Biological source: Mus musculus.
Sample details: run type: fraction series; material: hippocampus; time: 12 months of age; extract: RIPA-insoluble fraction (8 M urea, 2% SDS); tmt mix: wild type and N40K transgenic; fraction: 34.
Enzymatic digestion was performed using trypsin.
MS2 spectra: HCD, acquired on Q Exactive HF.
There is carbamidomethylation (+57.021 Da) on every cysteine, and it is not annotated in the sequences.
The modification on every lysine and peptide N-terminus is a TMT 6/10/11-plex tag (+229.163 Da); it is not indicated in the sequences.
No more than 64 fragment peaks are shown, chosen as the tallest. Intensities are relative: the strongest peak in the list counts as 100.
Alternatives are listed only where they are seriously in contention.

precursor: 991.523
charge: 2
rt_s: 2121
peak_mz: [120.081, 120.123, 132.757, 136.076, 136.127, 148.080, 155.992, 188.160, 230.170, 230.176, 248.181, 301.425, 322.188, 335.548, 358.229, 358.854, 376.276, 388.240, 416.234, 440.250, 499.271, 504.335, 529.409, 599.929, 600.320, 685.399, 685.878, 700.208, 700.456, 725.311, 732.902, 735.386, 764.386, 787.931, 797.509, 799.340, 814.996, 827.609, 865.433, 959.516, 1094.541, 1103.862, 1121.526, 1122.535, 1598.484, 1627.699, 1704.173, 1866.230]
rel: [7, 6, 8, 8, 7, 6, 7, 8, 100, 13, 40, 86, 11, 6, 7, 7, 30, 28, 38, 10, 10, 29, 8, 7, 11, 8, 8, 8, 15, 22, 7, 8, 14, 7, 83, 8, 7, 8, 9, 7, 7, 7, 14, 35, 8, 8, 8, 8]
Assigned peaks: y1 +K (376.276) | y2 +Q (504.335) | y4 +PV (700.456) | y5 +P (797.509) | b2 +GE (416.234) | b3-CH4SO (499.271) | b4-CH4SO (600.320) | b8-CH4SO (1121.526) | a2 (388.240) | p-CH4SO^2+ (959.516) | imm Y (136.076) | intact tag (230.170)
Ranked matches:
1) GEM[Oxidation]TYTQEPPVQK, probable
PTMs: oxidation on M3
Formula: C81[13C]8H142N18[15N]2O28S
Intensity explained: 46%
Observed mass: 1981.031 Da